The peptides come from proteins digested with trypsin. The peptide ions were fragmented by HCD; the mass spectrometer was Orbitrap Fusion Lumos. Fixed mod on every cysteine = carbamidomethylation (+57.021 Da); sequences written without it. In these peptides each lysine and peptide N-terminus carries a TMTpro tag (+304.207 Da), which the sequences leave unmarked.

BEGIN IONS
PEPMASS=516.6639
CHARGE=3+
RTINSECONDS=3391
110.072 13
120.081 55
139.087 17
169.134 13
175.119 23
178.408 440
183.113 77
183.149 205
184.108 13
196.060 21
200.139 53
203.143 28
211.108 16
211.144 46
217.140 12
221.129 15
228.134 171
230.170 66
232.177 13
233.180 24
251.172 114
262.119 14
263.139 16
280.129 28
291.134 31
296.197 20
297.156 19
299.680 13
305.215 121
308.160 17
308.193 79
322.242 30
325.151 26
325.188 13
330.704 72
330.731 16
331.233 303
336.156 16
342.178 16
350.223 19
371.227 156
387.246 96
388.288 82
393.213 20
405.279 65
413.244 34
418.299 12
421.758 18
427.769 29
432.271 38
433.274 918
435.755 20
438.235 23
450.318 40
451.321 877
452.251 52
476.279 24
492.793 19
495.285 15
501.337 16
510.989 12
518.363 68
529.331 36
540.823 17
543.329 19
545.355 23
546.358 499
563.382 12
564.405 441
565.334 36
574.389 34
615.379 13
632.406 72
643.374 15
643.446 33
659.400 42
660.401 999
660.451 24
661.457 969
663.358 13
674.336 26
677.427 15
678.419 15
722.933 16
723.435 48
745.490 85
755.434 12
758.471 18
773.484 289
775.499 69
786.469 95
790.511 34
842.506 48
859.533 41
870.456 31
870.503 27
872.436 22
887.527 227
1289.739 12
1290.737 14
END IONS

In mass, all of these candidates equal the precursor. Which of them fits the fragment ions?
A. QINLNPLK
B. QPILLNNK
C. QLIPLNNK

A. b and y ions matched in the spectrum: 10 for A, 2 for B and 3 for C.

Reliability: 0.99
Explained peaks:
183.149  int PL-CO
200.139  int IN-CO
211.144  int PL
228.134  int IN
305.215  tag ion
325.188  int LNP
331.233  y3 2+
342.178  int NLN
405.279  a1
433.274  b1
451.321  y1
510.989  precursor-NH3 3+
518.363  a2
529.331  b2-NH3
546.358  b2
564.405  y2
632.406  a3
643.374  b3-NH3
643.446  y3-H2O
660.401  b3
661.457  y3
745.490  a4
758.471  y4-NH3
773.484  b4
775.499  y4
859.533  a5
870.503  b5-NH3
887.527  b5